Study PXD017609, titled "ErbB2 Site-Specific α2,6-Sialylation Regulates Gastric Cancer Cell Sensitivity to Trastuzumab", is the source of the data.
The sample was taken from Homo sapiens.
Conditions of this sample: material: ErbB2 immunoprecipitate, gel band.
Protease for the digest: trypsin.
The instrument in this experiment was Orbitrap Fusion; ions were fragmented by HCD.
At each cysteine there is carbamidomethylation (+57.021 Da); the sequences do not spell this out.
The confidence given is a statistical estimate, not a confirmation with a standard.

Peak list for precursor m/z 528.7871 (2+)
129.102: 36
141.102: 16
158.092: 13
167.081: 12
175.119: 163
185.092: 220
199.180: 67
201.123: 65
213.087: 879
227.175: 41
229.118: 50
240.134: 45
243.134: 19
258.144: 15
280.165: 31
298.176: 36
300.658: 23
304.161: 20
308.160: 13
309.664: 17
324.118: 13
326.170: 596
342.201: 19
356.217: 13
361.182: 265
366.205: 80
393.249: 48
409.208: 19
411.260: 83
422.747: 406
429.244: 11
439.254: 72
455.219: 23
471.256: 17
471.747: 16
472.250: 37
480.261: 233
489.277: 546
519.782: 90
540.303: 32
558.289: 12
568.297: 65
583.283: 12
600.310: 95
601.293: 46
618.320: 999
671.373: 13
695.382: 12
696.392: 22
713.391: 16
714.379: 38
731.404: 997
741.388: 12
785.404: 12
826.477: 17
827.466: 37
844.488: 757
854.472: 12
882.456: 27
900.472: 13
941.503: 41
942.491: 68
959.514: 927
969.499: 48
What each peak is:
  175.119 y1+ +R
  304.161 y2+ +E
  361.182 y3+ +G
  489.277 y4+ +K
  618.320 y5+ +E
  309.664 y5++
  731.404 y6+ +L
  366.205 y6++
  844.488 y7+ +L
  422.747 y7++
  959.514 y8+ +D
  480.261 y8++
  213.087 b2+ +PD
  326.170 b3+ +L
  439.254 b4+ +L
  568.297 b5+ +E
  696.392 b6+ +K
  882.456 b8+ +GE
  158.092 y1-NH3+
  472.250 y4-NH3+
  600.310 y5-H2O+
  601.293 y5-NH3+
  300.658 y5-H2O++
  713.391 y6-H2O+
  714.379 y6-NH3+
  826.477 y7-H2O+
  827.466 y7-NH3+
  941.503 y8-H2O+
  942.491 y8-NH3+
  471.256 y8-H2O++
  471.747 y8-NH3++
  308.160 b3-H2O+
  185.092 a2+
  298.176 a3+
  411.260 a4+
  540.303 a5+
  519.782 p-H2O++
  199.180 LL-CO internal
  201.123 DL-CO internal
  227.175 LL internal
  229.118 DL internal
  240.134 EK-H2O internal
  243.134 LE internal
  258.144 EK internal
  342.201 DLL internal
  356.217 LLE internal
Proposed sequence: PDLLEKGER
Match confidence: secure, 99%
Next best: none
PTMs: none
Elemental formula: C45H77N13O16
Precursor mass error: -1.4 ppm
Intensity explained: 96%
Measured neutral mass: 1055.560 Da
Stretches of unproven order: none